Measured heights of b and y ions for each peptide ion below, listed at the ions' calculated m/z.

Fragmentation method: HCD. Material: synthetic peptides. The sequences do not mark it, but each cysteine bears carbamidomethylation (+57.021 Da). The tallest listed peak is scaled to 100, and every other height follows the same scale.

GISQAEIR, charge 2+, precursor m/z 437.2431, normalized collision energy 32
171.113: 20 b2+
175.119: 18 y1+
258.145: 4 b3+
288.203: 14 y2+
352.190: 2 y6++
417.246: 15 y3+
488.283: 60 y4+
616.341: 15 y5+
703.373: 100 y6+

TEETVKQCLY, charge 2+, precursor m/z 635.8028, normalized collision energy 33
182.081: 34 y1+
231.098: 100 b2+
295.165: 11 y2+
360.140: 17 b3+
408.709: 2 b7++
455.196: 4 y3+
461.188: 9 b4+
560.256: 5 b5+
583.254: 3 y4+
688.351: 1 b6+
711.349: 13 y5+
810.418: 3 y6+
816.410: 5 b7+
911.466: 3 y7+
976.440: 4 b8+
1040.508: 2 y8+

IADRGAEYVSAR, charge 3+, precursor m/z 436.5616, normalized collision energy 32
175.119: 13 y1+
185.128: 2 b2+
246.156: 3 y2+
333.188: 35 y3+
432.257: 20 y4+
504.765: 18 y9++
562.278: 23 y10++
584.315: 5 b6+
595.320: 14 y5+
597.797: 100 y11++
713.358: 22 b7+
724.362: 3 y6+
795.400: 1 y7+
852.421: 5 y8+
876.421: 8 b8+

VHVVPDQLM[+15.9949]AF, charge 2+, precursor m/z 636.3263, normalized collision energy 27
166.086: 41 y1+
237.123: 52 y2+
324.179: 2 b6++
336.203: 73 b3+
384.159: 39 y3+
388.208: 40 b7++
435.271: 88 b4+
444.751: 83 b8++
497.243: 7 y4+
518.268: 90 b9++
532.324: 2 b5+
553.787: 13 b10++
625.301: 2 y5+
647.351: 14 b6+
775.410: 100 b7+
837.381: 37 y7+
888.494: 80 b8+
936.450: 5 y8+
1035.518: 51 y9+
1106.566: 12 b10+

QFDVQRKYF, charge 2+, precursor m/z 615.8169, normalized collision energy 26
166.086: 33 y1+
276.134: 25 b2+
329.150: 41 y2+
391.161: 14 b3+
478.253: 12 y7++
533.277: 84 b8++
551.788: 22 y8++
741.404: 38 y5+
840.473: 32 y6+
902.484: 30 b7+
955.500: 100 y7+
1102.568: 16 y8+

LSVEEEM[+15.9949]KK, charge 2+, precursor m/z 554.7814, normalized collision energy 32
147.113: 11 y1+
201.123: 71 b2+
275.208: 9 y2+
300.192: 3 b3+
405.189: 19 y6++
422.243: 14 y3+
429.234: 6 b4+
454.723: 75 y7++
498.239: 94 y8++
551.286: 21 y4+
558.277: 1 b5+
680.328: 52 y5+
687.320: 2 b6+
809.371: 100 y6+
908.439: 57 y7+
995.471: 48 y8+

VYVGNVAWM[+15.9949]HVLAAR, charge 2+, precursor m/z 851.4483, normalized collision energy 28
175.119: 22 y1+
246.156: 20 y2+
263.139: 74 b2+
317.193: 28 y3+
362.207: 6 b3+
419.229: 5 b4+
430.277: 40 y4+
500.263: 6 y8++
529.346: 16 y5+
533.272: 28 b5+
535.782: 7 y9++
585.316: 13 y10++
632.340: 32 b6+
642.338: 14 y11++
666.405: 35 y6+
670.848: 66 y12++
720.382: 93 y13++
801.914: 22 y14++
813.440: 25 y7+
999.519: 67 y8+
1036.492: 7 b9+
1070.556: 100 y9+
1169.625: 22 y10+
1173.551: 8 b10+
1272.619: 16 b11+
1283.668: 13 y11+
1340.689: 40 y12+
1439.758: 15 y13+

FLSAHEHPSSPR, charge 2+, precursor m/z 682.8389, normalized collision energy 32
261.160: 24 b2+
272.172: 15 y2+
473.728: 51 y8++
509.247: 24 y9++
543.289: 100 y5+
552.763: 74 y10++
556.288: 18 b5+
609.305: 16 y11++
680.347: 80 y6+
685.330: 33 b6+
809.390: 48 y7+
822.389: 35 b7+
946.449: 35 y8+
1104.518: 30 y10+

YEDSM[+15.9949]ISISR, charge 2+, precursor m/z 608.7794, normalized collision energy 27
175.119: 4 y1+
262.151: 16 y2+
293.113: 46 b2+
361.697: 2 y6++
375.235: 8 y3+
405.213: 2 y7++
408.140: 14 b3+
462.267: 45 y4+
462.726: 2 y8++
495.172: 3 b4+
527.248: 3 y9++
575.351: 28 y5+
642.208: 5 b5+
722.387: 13 y6+
755.292: 3 b6+
809.419: 25 y7+
924.445: 100 y8+
1053.488: 21 y9+

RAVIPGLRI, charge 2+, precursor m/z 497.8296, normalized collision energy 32
132.102: 43 y1+
327.214: 29 b3+
432.282: 100 b8++
440.298: 86 b4+
555.361: 57 y5+
594.372: 71 b6+
668.445: 29 y6+
707.456: 57 b7+
767.514: 43 y7+
838.551: 71 y8+

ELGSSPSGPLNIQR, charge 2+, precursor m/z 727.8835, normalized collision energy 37
175.119: 17 y1+
243.134: 15 b2+
300.155: 5 b3+
303.178: 15 y2+
387.187: 2 b4+
399.235: 4 y7++
416.262: 12 y3+
491.277: 21 y9++
530.305: 15 y4+
534.793: 2 y10++
643.389: 4 y5+
740.441: 26 y6+
797.463: 35 y7+
884.495: 34 y8+
981.548: 100 y9+
1068.580: 20 y10+
1155.612: 7 y11+
1212.633: 21 y12+

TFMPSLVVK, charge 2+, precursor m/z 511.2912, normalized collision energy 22
147.113: 2 y1+
246.181: 1 y2+
249.123: 91 b2+
321.713: 2 y6++
380.164: 15 b3+
387.233: 22 y7++
460.767: 3 y8++
545.366: 2 y5+
642.419: 97 y6+
773.459: 100 y7+
920.527: 3 y8+